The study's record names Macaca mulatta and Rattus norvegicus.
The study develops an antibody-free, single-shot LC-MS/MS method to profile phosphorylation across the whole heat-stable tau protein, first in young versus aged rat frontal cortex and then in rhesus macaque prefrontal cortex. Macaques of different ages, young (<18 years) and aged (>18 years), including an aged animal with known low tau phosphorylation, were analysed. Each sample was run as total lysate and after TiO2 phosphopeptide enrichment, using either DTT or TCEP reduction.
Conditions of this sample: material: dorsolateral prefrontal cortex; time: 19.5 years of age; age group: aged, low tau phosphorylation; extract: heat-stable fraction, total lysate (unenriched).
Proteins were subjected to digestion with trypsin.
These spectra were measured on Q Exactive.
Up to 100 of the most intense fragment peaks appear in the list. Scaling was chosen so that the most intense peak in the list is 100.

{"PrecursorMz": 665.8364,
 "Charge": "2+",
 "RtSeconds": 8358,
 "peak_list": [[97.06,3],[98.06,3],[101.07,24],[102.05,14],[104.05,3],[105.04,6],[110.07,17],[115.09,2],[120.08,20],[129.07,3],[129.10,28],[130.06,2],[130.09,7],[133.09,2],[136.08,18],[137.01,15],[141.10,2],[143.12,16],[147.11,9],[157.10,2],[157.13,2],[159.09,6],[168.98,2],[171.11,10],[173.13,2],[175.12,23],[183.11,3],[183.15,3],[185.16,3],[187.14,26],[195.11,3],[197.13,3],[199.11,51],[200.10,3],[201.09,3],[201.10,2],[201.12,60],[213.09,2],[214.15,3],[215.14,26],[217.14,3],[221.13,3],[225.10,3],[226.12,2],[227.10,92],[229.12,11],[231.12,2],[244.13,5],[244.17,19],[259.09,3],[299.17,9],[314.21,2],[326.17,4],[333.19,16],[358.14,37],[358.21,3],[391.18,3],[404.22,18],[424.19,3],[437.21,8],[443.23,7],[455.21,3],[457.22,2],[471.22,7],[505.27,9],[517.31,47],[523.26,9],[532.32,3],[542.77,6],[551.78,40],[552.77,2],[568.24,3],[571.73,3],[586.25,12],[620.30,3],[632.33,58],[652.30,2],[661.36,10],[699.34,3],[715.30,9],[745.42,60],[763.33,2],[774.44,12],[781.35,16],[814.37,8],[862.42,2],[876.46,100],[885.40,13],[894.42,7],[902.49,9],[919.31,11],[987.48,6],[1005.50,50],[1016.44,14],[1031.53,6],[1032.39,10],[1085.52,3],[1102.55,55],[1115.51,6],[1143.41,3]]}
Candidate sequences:
* DLPEMLDLAGTR (confidence 99%)
Mods: none | Formula: C56H95N15O20S | Monoisotopic mass: 1329.6599 Da | Matched intensity: 62% | Backbone bonds with an ion: 9 of 11 | Precursor neutral mass: 1329.658 Da | Residues the ladder does not order: D1-L2, G10-T11
Peak annotations:
- 101.07: internal AG-CO
- 102.05: immonium E
- 104.05: immonium M
- 129.07: internal AG
- 175.12: y1
- 199.11: internal PE-CO
- 201.12: a2
- 227.10: internal PE
- 229.12: b2
- 326.17: b3
- 333.19: y3
- 358.14: internal PEM
- 404.22: y4
- 455.21: b4
- 471.22: internal LPEM
- 517.31: y5
- 542.77: y10-H2O 2+
- 551.78: y10 2+
- 568.24: b5-H2O
- 586.25: b5
- 632.33: y6
- 699.34: b6
- 745.42: y7
- 814.37: b7
- 876.46: y8
- 987.48: y9-H2O
- 1005.50: y9
- 1085.52: y10-NH3
- 1102.55: y10